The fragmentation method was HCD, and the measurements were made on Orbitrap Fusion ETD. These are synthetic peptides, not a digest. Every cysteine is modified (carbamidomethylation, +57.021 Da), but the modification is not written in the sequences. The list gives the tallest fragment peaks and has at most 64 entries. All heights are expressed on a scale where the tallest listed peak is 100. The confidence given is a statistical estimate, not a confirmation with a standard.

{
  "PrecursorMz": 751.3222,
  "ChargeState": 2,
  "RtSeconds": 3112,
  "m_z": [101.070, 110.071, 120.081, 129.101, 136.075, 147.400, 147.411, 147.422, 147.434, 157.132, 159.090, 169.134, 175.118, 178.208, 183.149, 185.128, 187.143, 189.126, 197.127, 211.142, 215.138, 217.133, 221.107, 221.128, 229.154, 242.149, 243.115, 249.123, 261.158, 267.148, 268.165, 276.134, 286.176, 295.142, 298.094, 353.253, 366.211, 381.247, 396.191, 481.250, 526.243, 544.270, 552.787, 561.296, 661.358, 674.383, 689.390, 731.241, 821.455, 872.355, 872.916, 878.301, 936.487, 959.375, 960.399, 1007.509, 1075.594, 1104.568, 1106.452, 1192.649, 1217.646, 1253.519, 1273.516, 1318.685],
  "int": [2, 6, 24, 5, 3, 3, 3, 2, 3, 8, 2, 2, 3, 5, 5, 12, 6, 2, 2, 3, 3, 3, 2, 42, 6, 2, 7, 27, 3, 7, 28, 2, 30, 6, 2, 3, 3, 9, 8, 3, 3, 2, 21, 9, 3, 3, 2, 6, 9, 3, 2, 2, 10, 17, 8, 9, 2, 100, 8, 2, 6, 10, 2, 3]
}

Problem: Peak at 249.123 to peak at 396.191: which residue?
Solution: gap=147.068; residue=phenylalanine (F); residue mass=147.068

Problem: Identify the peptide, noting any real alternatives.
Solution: TFFFSCWCHPL
How sure: secure, 99%
Other candidates: none close

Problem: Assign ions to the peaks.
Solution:
mz,ion
221.128,a2
249.123,b2
120.081,Imm-F
959.375,y7
1253.519,y9
396.191,b3
1106.452,y8
229.154,y2
110.071,Imm-H
366.211,y3
526.243,y4
872.355,y6
211.142,y2-H2O
159.090,Imm-W

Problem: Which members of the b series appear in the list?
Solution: b2 and b3.

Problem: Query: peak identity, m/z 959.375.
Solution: The peak at m/z 959.375 is assigned to y7, which represents the last 7 residues (SCWCHPL), charge 1+.

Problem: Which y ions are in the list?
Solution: y2, y3, y4, y6, y7, y8 and y9.

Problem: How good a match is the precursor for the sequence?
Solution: Theory gives m/z 751.3232; the error is then -1.3 ppm.